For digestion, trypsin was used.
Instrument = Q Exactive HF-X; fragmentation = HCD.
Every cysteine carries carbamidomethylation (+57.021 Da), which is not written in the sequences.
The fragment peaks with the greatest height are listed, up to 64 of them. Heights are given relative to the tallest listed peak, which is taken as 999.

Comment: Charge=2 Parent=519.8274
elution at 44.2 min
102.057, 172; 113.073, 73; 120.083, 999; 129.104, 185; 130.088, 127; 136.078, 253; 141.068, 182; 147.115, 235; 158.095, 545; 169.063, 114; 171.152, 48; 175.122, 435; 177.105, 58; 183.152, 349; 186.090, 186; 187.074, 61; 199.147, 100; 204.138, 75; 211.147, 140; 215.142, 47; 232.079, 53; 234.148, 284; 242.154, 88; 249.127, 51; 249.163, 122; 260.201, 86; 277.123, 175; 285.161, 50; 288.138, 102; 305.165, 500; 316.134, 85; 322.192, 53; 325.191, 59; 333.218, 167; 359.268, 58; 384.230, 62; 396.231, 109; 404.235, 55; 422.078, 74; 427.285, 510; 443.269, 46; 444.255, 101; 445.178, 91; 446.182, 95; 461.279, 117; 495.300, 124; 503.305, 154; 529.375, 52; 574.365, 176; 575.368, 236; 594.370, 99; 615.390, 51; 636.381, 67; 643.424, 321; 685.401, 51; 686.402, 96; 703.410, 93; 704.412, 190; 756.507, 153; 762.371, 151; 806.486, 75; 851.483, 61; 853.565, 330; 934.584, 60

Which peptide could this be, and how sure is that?
1) NAPINAVVLK, probability 0.99

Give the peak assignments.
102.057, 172 n/a; 113.073, 73 n/a; 120.083, 999 n/a; 129.104, 185 y1-H2O; 130.088, 127 y1-NH3; 136.078, 253 n/a; 141.068, 182 n/a; 147.115, 235 y1; 158.095, 545 a2; 169.063, 114 b2-NH3; 171.152, 48 n/a; 175.122, 435 n/a; 177.105, 58 n/a; 183.152, 349 n/a; 186.090, 186 b2; 187.074, 61 n/a; 199.147, 100 n/a; 204.138, 75 n/a; 211.147, 140 n/a; 215.142, 47 n/a; 232.079, 53 n/a; 234.148, 284 n/a; 242.154, 88 n/a; 249.127, 51 n/a; 249.163, 122 n/a; 260.201, 86 y2; 277.123, 175 n/a; 285.161, 50 int(NAV); 288.138, 102 n/a; 305.165, 500 n/a; 316.134, 85 n/a; 322.192, 53 n/a; 325.191, 59 int(PIN); 333.218, 167 n/a; 359.268, 58 y3; 384.230, 62 int(NAVV); 396.231, 109 b4; 404.235, 55 n/a; 422.078, 74 n/a; 427.285, 510 y8^2; 443.269, 46 n/a; 444.255, 101 n/a; 445.178, 91 n/a; 446.182, 95 n/a; 461.279, 117 n/a; 495.300, 124 int(PINAV); 503.305, 154 n/a; 529.375, 52 y5; 574.365, 176 n/a; 575.368, 236 n/a; 594.370, 99 int(PINAVV); 615.390, 51 n/a; 636.381, 67 n/a; 643.424, 321 y6; 685.401, 51 n/a; 686.402, 96 n/a; 703.410, 93 n/a; 704.412, 190 n/a; 756.507, 153 y7; 762.371, 151 n/a; 806.486, 75 n/a; 851.483, 61 n/a; 853.565, 330 y8; 934.584, 60 n/a
Further peaks fit a co-eluting peptide: EGFELQVSK (2+, m/z 518.78): 187.074: b2, 234.148: y2, 333.218: y3, 461.279: y4, 574.365: y5, 703.410: y6